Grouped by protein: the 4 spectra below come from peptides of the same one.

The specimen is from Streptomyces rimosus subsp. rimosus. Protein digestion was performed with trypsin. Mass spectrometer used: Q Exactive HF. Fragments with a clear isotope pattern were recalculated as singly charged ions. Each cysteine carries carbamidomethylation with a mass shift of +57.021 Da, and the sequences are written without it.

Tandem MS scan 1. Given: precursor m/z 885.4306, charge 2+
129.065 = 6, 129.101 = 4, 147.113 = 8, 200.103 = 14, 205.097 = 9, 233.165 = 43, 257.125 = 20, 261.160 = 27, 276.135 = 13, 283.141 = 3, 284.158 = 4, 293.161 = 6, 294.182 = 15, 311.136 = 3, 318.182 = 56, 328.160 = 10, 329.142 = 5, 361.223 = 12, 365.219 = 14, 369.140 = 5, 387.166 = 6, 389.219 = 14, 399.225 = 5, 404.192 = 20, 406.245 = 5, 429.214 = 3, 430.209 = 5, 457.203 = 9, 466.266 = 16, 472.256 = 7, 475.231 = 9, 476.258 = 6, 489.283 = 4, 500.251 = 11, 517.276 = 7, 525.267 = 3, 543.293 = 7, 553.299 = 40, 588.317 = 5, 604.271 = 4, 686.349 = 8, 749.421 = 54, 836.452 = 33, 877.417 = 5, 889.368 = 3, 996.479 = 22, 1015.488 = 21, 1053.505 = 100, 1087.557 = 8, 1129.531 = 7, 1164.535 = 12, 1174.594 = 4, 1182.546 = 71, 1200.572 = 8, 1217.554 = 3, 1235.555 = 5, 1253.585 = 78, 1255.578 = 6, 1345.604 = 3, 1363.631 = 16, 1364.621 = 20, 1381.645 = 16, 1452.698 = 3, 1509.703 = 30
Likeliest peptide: IFGAQAEGCSPVSTAFK (confident, 99%)
Fragment annotation:
129.065,internal-GA
129.101,y1-H2O
147.113,y1
200.103,internal-AQ
205.097,internal-FG
233.165,a2
257.125,internal-GAQ
261.160,b2
276.135,internal-FGA
294.182,y2
318.182,b3
328.160,internal-GAQA
361.223,a4
365.219,y3
389.219,b4
404.192,internal-FGAQ
466.266,y4
489.283,a5
500.251,b5-NH3
517.276,b5
553.299,y5
588.317,b6
749.421,y7
836.452,y8
996.479,y9
1053.505,y10
1164.535,y11-H2O
1182.546,y11
1217.554,b12
1253.585,y12
1363.631,y13-H2O
1364.621,y13-NH3
1381.645,y13
1509.703,y15

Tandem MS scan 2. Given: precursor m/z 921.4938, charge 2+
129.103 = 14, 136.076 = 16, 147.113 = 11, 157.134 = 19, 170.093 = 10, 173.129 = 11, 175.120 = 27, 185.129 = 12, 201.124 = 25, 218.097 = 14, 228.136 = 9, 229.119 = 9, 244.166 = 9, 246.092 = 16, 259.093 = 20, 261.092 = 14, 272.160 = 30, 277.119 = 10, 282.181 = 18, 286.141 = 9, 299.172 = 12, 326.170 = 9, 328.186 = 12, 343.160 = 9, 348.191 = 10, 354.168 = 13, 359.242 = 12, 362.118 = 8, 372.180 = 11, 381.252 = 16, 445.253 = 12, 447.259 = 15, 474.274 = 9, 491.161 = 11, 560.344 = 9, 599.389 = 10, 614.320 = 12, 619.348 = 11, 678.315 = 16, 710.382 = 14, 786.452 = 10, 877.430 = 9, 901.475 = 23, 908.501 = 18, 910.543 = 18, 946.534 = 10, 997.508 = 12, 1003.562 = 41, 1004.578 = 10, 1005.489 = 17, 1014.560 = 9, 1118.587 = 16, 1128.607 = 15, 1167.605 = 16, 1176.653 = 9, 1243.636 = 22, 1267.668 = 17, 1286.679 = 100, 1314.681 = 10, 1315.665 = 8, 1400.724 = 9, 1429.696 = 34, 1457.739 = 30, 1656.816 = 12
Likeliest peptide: SLAIGNPADGPYVLDIAR (confident, 99%)
Fragment annotation:
136.076,immonium Y
173.129,a2
175.120,y1
201.124,b2
244.166,a3
272.160,b3
328.186,internal-VLD
359.242,y3
474.274,y4
946.534,y8
1003.562,y9
1118.587,y10
1286.679,y12
1400.724,y13
1457.739,y14

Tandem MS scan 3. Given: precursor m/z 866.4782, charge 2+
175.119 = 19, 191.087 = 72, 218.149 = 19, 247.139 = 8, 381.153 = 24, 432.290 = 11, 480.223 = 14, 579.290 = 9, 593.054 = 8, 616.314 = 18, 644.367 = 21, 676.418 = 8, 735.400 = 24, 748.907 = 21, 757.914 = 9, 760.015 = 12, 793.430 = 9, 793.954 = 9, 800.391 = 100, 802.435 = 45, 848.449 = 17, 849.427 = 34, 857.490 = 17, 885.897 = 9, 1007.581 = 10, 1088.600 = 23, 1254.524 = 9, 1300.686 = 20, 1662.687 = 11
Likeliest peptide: AGHDVVRPQKPDTIAK (confident, 99%)
Fragment annotation:
218.149,y2
381.153,b4
432.290,y4
480.223,b5
579.290,b6
644.367,y6
676.418,y12²⁺
735.400,b7
748.907,b14-H2O²⁺
757.914,b14²⁺
793.430,b15²⁺
793.954,y14-NH3²⁺
857.490,precursor-H2O²⁺
1088.600,b10
1300.686,b12

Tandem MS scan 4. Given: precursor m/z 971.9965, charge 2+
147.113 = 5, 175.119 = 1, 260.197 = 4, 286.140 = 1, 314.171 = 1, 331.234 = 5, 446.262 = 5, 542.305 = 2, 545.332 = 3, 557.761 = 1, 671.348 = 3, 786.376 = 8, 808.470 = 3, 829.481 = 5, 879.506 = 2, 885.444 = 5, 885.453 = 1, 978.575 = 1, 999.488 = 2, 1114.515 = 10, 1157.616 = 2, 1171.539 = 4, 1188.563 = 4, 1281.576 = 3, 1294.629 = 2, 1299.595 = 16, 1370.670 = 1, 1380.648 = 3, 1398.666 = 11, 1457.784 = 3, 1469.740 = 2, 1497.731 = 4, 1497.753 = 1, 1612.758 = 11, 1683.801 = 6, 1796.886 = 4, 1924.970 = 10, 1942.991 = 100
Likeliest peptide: RTGGAVEDVNDGQVVDAIK (confident, 99%)
Fragment annotation:
147.113,y1
260.197,y2
286.140,internal-VDA
314.171,internal-VVD
331.234,y3
446.262,y4
542.305,b6
545.332,y5
557.761,b11²⁺
671.348,b7
786.376,b8
829.481,y8
885.444,b9
999.488,b10
1114.515,b11
1157.616,y11
1171.539,b12
1281.576,b13-H2O
1299.595,b13
1370.670,a14
1380.648,b14-H2O
1398.666,b14
1469.740,a15
1497.731,b15
1612.758,b16
1683.801,b17
1796.886,b18
1942.991,precursor

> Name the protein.
Threonine synthase (thrC3, A0ABY3Z0Q9).

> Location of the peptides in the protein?
IFGAQAEGCSPVSTAFK (285-301), AGHDVVRPQKPDTIAK (302-317), SLAIGNPADGPYVLDIAR (318-335), RTGGAVEDVNDGQVVDAIK (336-354).

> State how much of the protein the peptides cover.
Coverage: 70 of 429 residues, 16%.